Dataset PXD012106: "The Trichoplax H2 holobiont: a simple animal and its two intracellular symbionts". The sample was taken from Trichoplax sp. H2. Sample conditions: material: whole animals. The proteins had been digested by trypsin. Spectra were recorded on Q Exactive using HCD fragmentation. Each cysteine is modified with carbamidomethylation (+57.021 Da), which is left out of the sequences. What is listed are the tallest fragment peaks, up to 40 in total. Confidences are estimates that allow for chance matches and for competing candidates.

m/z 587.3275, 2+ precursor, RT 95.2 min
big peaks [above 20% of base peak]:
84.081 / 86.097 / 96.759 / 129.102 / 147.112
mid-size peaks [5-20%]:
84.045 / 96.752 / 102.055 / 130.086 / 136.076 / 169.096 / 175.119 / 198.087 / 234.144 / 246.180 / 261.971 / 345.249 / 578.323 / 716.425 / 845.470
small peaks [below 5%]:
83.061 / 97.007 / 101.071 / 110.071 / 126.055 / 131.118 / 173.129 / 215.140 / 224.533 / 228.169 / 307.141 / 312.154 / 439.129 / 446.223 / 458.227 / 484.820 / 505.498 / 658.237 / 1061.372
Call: QSIENSAVVVK - 0.99
Modified residues: none
Formula: C50H88N14O18
Theoretical neutral mass: 1172.6401 Da
Intensity explained: 70%
Protein match: Uncharacterized protein (TRIADDRAFT_56846, B3RWR1)
Protein positions: 71-81
Measured neutral mass: 1172.640 Da
Order not fixed by the main ion series: Q1-I3, N5-V8
Assigned peaks: 84.045 -> imm. E-H2O | 84.081 -> imm. K-NH3 | 86.097 -> imm. L/I | 101.071 -> a1 | 102.055 -> imm. E | 129.102 -> y1-H2O | 130.086 -> y1-NH3 | 147.112 -> y1 | 198.087 -> b2-H2O | 228.169 -> y2-H2O | 246.180 -> y2 | 312.154 -> b3-NH3 | 345.249 -> y3 | 458.227 -> b4 | 578.323 -> p-H2O²⁺ | 716.425 -> y7 | 845.470 -> y8